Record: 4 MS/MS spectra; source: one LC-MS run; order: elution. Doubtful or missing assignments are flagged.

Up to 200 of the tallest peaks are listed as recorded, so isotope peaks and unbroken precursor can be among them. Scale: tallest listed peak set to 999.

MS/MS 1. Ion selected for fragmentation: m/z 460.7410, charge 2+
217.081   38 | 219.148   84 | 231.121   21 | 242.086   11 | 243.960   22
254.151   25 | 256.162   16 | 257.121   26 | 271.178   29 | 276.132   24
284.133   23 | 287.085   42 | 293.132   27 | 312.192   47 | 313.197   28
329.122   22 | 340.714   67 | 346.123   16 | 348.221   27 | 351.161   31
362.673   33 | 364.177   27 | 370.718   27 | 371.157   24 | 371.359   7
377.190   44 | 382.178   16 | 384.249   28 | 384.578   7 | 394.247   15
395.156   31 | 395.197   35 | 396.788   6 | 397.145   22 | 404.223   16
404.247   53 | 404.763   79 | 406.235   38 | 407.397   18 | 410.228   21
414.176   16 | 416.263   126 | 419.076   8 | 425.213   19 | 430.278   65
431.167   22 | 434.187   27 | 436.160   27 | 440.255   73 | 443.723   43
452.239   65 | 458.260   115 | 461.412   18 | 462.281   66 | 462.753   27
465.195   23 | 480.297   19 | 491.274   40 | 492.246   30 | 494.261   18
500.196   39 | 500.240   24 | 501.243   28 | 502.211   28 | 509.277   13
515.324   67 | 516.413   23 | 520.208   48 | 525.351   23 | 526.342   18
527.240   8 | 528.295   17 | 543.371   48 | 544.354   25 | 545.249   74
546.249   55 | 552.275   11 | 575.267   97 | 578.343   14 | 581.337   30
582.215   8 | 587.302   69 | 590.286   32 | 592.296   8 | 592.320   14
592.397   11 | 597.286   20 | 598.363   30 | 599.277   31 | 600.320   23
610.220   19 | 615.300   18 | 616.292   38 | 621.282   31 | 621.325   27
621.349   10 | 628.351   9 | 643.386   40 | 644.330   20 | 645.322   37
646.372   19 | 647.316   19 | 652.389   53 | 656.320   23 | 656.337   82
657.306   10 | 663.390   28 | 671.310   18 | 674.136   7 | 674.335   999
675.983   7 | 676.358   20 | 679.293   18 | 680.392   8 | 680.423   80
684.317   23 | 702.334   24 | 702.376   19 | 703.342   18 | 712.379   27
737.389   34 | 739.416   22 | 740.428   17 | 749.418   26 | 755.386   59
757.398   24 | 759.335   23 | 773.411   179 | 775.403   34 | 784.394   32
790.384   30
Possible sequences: no peptide assigned

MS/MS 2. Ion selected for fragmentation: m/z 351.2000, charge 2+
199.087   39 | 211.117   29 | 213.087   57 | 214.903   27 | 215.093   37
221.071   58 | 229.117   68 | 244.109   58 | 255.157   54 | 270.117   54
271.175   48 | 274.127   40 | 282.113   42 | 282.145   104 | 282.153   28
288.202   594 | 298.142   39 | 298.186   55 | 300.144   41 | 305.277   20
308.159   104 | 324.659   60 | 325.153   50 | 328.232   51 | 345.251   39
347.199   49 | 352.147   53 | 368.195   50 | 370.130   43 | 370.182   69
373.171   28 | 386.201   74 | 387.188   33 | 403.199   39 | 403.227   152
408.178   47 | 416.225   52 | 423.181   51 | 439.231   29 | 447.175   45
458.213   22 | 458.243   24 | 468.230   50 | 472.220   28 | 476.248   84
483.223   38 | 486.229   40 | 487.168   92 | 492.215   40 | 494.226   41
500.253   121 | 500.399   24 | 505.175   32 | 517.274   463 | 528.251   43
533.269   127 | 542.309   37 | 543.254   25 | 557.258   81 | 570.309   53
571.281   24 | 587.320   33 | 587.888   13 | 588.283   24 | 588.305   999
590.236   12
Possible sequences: no reliable match

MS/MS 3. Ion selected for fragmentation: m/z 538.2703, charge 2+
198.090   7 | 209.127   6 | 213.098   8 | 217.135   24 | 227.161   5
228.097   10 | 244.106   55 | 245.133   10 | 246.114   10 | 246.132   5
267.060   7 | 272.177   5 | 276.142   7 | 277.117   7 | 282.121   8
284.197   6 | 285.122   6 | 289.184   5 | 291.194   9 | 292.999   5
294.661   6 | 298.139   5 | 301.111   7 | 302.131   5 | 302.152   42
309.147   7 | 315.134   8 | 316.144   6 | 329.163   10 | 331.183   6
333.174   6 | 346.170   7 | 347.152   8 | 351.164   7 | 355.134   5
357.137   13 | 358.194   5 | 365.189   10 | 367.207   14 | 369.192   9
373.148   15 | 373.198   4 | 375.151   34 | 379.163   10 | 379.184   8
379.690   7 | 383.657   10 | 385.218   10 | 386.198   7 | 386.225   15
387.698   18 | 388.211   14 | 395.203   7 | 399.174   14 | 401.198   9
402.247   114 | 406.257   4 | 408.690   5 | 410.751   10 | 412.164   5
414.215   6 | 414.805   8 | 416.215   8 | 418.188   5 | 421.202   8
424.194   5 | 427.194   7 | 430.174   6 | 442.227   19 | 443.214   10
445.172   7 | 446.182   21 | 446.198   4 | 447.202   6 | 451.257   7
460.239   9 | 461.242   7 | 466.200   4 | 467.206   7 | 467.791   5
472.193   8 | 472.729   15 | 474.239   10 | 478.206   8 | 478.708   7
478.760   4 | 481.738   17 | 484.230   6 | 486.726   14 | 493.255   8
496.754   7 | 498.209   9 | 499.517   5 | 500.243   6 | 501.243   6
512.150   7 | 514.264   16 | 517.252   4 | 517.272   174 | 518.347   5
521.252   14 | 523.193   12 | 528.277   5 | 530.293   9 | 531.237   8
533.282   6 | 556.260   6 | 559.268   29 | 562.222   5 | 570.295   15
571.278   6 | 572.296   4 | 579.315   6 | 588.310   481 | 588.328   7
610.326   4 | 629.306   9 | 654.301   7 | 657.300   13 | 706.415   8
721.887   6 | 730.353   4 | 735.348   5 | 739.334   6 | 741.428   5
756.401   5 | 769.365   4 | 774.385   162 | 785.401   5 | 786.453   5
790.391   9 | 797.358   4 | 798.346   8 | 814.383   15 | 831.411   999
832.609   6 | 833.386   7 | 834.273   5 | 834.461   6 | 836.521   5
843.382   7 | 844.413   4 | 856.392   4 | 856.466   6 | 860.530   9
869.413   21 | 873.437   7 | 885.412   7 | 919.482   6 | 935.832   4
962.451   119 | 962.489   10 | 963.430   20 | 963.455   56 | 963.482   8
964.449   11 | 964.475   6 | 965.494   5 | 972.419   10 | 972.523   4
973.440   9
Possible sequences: unidentified

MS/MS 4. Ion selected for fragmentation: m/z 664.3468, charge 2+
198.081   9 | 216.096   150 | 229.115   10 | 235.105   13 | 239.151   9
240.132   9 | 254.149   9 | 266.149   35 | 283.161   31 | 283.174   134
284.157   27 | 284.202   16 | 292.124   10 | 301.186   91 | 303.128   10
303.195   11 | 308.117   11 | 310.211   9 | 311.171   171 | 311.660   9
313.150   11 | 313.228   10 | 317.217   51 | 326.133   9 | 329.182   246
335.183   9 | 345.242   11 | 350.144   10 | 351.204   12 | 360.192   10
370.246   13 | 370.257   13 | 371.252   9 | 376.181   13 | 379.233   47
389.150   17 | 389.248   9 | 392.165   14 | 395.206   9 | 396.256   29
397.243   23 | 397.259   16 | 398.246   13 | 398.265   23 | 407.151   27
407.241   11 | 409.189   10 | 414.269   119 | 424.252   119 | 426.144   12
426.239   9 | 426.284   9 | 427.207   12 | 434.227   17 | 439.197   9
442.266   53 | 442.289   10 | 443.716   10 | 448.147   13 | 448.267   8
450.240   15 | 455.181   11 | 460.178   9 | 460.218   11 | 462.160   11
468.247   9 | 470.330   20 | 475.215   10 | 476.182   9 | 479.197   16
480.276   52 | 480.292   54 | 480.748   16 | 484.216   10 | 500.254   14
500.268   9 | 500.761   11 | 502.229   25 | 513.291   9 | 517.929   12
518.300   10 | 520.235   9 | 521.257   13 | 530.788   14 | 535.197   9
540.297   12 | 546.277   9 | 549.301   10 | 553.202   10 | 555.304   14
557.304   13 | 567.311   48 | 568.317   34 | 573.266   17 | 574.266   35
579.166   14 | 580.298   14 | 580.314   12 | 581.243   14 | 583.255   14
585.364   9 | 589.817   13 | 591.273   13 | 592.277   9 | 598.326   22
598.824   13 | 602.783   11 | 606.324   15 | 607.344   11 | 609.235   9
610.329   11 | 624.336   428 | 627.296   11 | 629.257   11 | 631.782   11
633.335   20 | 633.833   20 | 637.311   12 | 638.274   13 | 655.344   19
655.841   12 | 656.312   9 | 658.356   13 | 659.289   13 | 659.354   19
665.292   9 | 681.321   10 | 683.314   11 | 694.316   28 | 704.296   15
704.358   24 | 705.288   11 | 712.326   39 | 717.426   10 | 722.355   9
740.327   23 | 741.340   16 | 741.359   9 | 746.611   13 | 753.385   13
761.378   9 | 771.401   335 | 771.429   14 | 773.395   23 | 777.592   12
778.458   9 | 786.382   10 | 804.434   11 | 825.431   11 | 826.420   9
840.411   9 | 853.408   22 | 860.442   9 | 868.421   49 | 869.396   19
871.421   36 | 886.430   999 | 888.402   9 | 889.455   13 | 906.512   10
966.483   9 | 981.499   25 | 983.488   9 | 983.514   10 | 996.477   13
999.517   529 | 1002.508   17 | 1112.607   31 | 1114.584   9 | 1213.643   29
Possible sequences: unassigned
Some peaks fit a peptide that may have been co-isolated: GGTLLNFGSYGLK (2+), giving 216.096 [b3], 317.217 [y3], 329.182 [b4], 442.266 [b5], 567.311 [y5], 624.336 [y6], 771.401 [y7]

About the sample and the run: The material is from Caulobacter vibrioides NA1000. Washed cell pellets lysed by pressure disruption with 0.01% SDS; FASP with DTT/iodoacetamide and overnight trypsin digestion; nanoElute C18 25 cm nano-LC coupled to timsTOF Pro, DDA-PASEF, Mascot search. Sample details: strain: NA1000; material: whole cells. Proteins were proteolysed with trypsin. For these measurements the instrument was timsTOF Pro.